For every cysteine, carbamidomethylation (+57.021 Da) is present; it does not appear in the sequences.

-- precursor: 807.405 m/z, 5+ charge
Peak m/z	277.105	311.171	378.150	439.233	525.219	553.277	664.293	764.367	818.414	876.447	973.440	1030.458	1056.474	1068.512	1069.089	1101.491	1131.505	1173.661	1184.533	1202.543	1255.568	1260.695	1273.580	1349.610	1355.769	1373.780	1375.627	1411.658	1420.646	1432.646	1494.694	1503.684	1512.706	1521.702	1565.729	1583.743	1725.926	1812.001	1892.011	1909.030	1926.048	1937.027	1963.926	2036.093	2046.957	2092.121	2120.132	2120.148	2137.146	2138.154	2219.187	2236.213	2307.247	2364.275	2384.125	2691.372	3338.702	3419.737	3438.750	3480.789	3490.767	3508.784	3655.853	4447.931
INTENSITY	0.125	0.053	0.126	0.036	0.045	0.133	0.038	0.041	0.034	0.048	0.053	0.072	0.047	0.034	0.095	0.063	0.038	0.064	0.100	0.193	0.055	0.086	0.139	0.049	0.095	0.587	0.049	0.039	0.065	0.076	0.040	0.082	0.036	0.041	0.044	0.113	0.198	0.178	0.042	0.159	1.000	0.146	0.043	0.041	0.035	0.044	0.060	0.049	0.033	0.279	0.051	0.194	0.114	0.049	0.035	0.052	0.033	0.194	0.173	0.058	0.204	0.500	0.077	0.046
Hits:
- SLSW[Trp->Kynurenin]ADLVQKKIPPPFNPNVAGPDDIRNFDTAFTEE	0.35
Neutral mass: 4031.989 Da
Fragment assignments: 277.105 [y2+], 311.171 [int. PNV], 378.150 [y3+], 439.233 [int. PPPF], 525.219 [y4+], 553.277 [int. PPPFN], 664.293 [b6+], 876.447 [b8+], 1260.695 [b11+], 1273.580 [y23-NH3++], 1355.769 [b12-H2O+], 1373.780 [b12+], 1812.001 [b16+], 1909.030 [b17-NH3+], 1926.048 [b17+], 2120.132 [b19-NH3+], 2137.146 [b19+], 2219.187 [b20-NH3+], 2236.213 [b20+], 2307.247 [b21+], 2364.275 [b22+], 2691.372 [b25+], 3419.737 [b31-H2O+], 3480.789 [a32+], 3490.767 [b32-H2O+], 3508.784 [b32+], 3655.853 [b33+]

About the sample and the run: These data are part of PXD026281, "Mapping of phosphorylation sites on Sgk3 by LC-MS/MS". This sample is of Homo sapiens origin. Sample details: strain: Sf9 insect cells (expression host); material: purified recombinant Sgk3 protein; extract: GluC digest. The peptides result from digestion with Glu-C. Data acquired on Q Exactive. Where isotope peaks gave a fragment's charge, it was converted to its singly charged m/z.